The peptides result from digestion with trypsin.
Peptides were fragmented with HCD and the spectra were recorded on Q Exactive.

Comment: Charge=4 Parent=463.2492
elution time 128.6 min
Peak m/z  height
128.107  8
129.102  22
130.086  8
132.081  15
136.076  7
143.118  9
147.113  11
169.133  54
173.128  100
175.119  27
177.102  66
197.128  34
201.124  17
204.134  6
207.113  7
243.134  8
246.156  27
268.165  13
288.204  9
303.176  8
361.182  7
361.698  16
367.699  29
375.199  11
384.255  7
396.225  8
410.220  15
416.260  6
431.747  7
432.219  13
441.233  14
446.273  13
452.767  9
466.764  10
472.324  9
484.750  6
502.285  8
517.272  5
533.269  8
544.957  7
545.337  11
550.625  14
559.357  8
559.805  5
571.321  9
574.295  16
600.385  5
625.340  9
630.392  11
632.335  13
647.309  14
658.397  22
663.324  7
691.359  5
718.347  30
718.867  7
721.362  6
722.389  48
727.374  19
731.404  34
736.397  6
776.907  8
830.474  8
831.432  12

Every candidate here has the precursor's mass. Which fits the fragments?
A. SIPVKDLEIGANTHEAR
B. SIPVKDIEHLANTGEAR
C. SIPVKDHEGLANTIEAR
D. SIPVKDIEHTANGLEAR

Answer: B (SIPVKDIEHLANTGEAR). Per candidate, the matched b and y ions number 9 for A, 14 for B, 8 for C and 10 for D.

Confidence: very strong, 99%
Annotation: 173.13 a2; 175.12 y1; 201.12 b2; 246.16 y2; 375.20 y3; 432.22 y4; 484.75 y9(2+); 533.27 y5; 550.63 y15(3+); 647.31 y6; 663.32 y12(2+); 718.35 y7; 718.87 y13-17(2+); 727.37 y13(2+); 776.91 y14(2+); 831.43 y8